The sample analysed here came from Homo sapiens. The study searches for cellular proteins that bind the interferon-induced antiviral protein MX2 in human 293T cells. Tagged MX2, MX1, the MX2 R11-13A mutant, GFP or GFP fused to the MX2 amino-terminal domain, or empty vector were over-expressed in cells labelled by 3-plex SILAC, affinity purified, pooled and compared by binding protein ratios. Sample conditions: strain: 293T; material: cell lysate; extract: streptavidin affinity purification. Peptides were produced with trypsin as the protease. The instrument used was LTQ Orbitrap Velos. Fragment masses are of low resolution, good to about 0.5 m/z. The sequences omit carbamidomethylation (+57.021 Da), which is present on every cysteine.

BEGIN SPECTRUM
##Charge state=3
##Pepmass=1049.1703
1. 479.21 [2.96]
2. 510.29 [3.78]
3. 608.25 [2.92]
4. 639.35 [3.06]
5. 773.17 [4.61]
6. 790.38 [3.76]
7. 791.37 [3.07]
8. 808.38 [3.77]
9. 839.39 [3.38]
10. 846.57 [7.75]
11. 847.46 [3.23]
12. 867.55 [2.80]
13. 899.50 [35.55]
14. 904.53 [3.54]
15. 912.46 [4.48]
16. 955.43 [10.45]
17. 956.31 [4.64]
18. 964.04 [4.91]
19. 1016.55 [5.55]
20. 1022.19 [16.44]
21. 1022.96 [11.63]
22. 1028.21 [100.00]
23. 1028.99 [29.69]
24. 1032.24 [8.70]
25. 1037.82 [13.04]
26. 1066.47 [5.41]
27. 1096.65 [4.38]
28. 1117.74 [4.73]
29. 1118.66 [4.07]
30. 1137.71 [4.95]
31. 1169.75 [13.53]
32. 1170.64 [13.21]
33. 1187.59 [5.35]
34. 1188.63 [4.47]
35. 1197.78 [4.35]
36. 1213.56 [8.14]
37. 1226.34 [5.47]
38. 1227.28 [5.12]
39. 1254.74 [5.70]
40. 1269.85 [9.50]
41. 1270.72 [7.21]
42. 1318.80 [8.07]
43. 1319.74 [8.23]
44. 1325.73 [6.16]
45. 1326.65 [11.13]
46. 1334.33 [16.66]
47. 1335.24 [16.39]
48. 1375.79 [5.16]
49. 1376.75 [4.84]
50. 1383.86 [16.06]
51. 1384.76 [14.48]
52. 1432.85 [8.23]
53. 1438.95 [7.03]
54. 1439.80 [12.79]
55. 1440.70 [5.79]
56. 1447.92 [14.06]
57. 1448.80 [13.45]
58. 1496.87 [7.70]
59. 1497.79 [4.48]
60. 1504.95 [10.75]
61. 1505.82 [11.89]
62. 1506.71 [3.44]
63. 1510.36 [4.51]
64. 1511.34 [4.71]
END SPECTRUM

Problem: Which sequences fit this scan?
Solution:
* HNQVESIFLSAIDM(ox)YGHQFCIENLQK(+8) (confidence 99%)

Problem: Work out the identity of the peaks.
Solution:
479.21 → b4
510.29 → y4
608.25 → b5
639.35 → y5
790.38 → b7-H2O
808.38 → b7
846.57 → y13++
912.46 → y7
955.43 → b8
956.31 → b8 isotope
1117.74 → b19++
1169.75 → y19++
1187.59 → y9
1188.63 → y9 isotope
1197.78 → b20++
1269.85 → y21++
1318.80 → b22++
1334.33 → y22++
1375.79 → b23++
1383.86 → y23++
1447.92 → y24++
1504.95 → y25++

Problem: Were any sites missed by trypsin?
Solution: No missed cleavages.